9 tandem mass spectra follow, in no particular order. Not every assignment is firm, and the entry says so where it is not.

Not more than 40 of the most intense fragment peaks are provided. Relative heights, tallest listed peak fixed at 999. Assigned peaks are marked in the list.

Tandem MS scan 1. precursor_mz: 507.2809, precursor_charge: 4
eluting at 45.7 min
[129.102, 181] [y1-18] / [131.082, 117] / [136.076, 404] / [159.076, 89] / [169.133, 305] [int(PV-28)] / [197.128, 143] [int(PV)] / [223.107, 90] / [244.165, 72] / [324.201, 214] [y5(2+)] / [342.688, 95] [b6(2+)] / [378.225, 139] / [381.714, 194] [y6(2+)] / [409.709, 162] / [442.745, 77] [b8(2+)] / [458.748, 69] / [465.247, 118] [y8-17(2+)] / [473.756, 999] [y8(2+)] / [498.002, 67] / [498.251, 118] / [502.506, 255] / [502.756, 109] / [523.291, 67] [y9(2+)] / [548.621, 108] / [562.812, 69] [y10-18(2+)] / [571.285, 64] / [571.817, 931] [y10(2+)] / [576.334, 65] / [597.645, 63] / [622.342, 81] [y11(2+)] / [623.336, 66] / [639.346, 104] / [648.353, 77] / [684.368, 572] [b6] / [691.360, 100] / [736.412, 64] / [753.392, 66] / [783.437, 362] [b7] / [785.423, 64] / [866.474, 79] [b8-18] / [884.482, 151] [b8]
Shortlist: {"IGRIEDVTPVPSDSTRRK": 0.90}

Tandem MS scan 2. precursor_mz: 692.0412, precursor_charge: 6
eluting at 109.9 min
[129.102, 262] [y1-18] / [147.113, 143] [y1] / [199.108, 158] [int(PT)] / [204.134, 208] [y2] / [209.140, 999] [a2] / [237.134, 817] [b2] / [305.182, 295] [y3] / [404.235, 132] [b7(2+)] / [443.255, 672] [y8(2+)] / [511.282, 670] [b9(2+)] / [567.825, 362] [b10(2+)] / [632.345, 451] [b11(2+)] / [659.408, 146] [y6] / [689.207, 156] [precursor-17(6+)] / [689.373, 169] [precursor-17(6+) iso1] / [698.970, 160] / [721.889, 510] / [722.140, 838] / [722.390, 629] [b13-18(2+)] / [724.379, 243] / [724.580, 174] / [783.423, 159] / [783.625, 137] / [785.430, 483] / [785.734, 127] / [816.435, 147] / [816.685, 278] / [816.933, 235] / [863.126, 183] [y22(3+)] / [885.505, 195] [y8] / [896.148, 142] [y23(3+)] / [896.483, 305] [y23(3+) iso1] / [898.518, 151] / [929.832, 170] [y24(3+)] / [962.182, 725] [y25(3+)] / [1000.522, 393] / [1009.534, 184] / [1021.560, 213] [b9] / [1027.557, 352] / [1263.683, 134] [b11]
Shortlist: {"HVPRAVFVDLEPTVVDEVRTGTYRQLFHPEQLITGK": 0.90}

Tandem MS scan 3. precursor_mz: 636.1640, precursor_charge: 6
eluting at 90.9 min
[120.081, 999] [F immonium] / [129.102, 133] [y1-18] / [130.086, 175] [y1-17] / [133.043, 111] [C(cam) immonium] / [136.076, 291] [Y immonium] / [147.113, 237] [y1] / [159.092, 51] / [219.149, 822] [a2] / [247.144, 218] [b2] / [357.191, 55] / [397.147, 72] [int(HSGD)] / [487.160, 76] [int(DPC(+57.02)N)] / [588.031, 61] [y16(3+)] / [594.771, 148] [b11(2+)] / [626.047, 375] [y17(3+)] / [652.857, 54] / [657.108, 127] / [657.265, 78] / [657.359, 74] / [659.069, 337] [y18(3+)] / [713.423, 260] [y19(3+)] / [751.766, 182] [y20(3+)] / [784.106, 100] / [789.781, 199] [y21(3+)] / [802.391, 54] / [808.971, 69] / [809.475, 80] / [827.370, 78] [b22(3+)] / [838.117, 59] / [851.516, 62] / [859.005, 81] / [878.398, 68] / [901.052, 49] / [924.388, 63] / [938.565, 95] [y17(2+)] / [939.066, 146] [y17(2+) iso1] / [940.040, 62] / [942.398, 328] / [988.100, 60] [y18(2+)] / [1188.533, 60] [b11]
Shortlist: {"FVDGLM(+15.99)IHSGDPC(+57.02)NDYVNTATRHVLLRQGVLGIK": 0.90}

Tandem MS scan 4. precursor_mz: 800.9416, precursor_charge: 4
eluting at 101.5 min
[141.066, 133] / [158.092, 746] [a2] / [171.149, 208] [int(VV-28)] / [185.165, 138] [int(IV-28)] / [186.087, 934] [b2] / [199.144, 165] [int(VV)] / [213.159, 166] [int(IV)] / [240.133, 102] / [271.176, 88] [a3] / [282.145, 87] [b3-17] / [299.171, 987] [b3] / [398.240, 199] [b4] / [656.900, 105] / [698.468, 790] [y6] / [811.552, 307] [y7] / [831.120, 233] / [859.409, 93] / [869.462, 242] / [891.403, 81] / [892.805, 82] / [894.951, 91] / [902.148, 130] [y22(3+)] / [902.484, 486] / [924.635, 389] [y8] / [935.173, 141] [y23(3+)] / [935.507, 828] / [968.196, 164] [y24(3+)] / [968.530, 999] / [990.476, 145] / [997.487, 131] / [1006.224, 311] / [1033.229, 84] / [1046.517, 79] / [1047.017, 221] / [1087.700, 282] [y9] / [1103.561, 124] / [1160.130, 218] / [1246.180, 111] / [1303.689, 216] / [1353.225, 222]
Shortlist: {"NAIVVVDATPFRQWYESHYLLPLGRKK": 0.90}

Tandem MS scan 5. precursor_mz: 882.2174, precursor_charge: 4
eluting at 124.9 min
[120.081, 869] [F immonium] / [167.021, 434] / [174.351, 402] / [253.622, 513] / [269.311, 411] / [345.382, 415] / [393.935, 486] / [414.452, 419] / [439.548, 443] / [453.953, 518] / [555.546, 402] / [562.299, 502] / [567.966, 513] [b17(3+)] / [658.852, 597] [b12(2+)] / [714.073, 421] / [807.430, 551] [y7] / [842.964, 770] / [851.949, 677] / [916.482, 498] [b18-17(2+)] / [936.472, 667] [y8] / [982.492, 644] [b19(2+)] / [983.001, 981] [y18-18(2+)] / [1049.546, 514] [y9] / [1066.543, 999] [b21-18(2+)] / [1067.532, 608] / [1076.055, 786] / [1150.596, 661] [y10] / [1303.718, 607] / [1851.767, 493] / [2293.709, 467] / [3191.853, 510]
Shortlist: {"KGSGERNVLIFDLGGGTFDVSILTIEDGIFEVK": 0.60}

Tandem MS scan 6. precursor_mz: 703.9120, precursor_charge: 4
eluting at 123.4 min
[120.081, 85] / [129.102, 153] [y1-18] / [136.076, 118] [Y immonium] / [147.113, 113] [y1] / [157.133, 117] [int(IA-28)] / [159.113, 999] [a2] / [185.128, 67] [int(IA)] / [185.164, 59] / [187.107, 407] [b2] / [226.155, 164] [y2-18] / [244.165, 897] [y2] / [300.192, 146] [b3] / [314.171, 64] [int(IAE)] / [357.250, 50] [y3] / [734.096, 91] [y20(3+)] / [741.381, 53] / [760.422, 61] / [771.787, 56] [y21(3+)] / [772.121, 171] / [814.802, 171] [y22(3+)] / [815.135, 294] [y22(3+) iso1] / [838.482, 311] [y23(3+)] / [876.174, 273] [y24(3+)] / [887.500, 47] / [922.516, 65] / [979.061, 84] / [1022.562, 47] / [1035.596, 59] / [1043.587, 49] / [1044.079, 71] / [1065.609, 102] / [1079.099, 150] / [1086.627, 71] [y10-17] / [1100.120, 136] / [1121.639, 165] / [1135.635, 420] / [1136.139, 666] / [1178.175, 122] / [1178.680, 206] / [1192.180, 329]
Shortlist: {"SVIAELALLRMLSTNPSGRAVYLLPK": 0.90}

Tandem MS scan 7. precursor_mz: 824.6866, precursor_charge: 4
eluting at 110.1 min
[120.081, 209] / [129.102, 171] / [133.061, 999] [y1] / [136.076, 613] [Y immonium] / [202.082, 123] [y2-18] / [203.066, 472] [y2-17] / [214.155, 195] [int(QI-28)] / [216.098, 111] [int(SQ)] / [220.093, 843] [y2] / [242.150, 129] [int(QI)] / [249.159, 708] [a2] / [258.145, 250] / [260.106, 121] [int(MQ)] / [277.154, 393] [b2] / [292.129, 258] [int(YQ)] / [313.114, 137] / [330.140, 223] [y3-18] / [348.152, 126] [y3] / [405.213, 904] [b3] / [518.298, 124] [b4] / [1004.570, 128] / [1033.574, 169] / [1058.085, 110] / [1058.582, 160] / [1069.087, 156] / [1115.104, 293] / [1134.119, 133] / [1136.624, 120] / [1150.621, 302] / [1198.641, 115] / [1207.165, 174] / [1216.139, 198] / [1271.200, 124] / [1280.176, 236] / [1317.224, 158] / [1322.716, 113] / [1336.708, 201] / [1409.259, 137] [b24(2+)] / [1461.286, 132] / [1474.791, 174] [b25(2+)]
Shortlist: {"IYQIYEGTSQIQRLIISREILNNAMQSN": 0.90}

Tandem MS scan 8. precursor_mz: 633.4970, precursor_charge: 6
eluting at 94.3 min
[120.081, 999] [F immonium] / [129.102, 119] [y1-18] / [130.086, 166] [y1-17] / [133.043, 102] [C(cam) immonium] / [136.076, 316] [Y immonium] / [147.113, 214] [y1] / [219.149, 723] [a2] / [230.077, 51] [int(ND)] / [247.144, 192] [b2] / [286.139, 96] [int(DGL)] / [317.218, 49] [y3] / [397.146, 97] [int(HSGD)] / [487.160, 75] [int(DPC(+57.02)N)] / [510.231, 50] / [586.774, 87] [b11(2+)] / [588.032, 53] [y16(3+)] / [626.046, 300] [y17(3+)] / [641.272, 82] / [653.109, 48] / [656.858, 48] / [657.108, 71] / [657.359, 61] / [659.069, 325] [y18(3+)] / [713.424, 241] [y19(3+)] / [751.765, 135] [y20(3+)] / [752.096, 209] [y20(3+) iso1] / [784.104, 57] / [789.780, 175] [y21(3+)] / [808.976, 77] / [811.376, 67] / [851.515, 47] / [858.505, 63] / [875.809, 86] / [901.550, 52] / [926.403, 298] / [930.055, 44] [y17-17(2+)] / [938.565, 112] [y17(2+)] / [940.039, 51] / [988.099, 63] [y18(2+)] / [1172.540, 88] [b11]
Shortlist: {"FVDGLMIHSGDPC(+57.02)NDYVNTATRHVLLRQGVLGIK": 0.90}

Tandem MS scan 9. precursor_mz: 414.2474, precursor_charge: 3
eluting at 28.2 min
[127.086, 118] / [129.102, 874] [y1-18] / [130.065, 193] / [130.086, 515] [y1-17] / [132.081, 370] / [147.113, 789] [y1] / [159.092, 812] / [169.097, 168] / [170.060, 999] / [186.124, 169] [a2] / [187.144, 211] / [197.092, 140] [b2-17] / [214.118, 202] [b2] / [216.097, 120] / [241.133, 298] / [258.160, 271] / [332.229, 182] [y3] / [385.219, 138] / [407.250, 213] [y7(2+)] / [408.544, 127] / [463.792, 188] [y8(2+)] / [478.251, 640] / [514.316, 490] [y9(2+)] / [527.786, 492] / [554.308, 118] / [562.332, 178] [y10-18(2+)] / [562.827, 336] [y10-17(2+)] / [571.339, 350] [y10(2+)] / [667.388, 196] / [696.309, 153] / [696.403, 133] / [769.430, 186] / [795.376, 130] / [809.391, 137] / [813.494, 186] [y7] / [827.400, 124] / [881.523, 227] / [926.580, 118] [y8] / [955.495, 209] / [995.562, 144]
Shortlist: {"VNTLIRPDGKK": 0.85}

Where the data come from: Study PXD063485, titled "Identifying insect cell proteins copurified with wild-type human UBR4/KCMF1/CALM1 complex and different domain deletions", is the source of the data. The biological source of the sample is Trichoplusia ni. The sample: strain: High Five cells; material: purified recombinant human UBR4/KCMF1/CALM1 complex with copurified insect proteins; extract: HisTrap affinity and size-exclusion purification. Proteins were proteolysed with trypsin. Instrument: Orbitrap Exploris 480 (fragmentation by HCD).